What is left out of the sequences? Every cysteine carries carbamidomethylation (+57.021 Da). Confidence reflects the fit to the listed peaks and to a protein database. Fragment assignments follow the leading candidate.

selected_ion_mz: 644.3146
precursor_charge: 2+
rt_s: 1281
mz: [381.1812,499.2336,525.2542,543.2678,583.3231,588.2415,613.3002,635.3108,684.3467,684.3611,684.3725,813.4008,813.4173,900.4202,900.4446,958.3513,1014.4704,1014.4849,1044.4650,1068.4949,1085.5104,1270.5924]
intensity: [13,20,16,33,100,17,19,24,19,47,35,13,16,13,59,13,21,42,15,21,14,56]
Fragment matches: y_6 (583.3231); y_7 (684.3725); y_8 (813.4173); y_9 (900.4446); y_10 (1014.4849); y_11²⁺ (543.2678); b_11 (1044.4650); y_10-NH3²⁺ (499.2336); y_11-NH3 (1068.4949); precursor-H2O²⁺ (635.3108)
Ranking:
  TTANSETPAGNPK (prob. 99%)
Mods: none | Chemical formula: C52H86N16O22 | Calculated monoisotopic mass: 1286.6103 Da | Share of listed intensity explained: 58% | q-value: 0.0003 | Order not fixed by the main ion series: P8-N11, P12-K13

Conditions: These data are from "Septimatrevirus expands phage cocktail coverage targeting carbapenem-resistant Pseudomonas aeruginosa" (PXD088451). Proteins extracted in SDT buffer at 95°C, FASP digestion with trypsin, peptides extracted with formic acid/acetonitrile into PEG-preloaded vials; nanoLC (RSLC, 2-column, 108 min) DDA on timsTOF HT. Protease: trypsin. Note that the instrument was timsTOF HT.